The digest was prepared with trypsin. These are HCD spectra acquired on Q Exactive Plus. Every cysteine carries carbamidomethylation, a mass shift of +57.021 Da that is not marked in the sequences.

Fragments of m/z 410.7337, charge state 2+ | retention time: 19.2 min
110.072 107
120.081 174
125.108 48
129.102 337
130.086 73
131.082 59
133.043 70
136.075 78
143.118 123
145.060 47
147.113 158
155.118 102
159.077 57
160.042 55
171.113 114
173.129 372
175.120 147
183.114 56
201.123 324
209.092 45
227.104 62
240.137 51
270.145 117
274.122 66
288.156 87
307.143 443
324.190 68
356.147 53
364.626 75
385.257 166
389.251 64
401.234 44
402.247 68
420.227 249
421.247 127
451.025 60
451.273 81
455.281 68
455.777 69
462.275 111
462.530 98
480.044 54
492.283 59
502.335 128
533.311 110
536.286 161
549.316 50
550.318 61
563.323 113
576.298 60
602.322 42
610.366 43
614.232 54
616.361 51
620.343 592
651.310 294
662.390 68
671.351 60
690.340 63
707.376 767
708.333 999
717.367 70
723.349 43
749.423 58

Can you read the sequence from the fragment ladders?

Precursor: m/z 410.7337; charge: 2+; neutral mass: 819.453 Da.

y series, C-terminal end first, starting from the mass of water plus a proton (19.018):
y1 147.113: +128.095 = K
y2 307.143: +160.030 = C(+57.02)
y3 420.227: +113.084 = L/I
y4 533.311: +113.084 = L/I
y5 620.343: +87.032 = S
y6 707.376: +87.033 = S
From the final y ion to the whole peptide (MH+): 113.08 = L/I

b ions read from the N-terminal end; the starting point is a proton (1.007):
b2 201.123: +200.116 = a gap (could be L/I + S, or T + V, in either order)
b3 288.156: +87.033 = S

Assigned peptide LSSLLCK, theoretical mass 819.452 Da. The ladders do not distinguish L from I.

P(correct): 0.99
Identified fragments:
129.10: y1-H2O
130.09: y1-NH3
133.04: C(cam) immonium
147.11: y1
173.13: a2
183.11: b2-H2O
201.12: b2
270.15: b3-H2O
288.16: b3
307.14: y2
420.23: y3
533.31: y4
620.34: y5
707.38: y6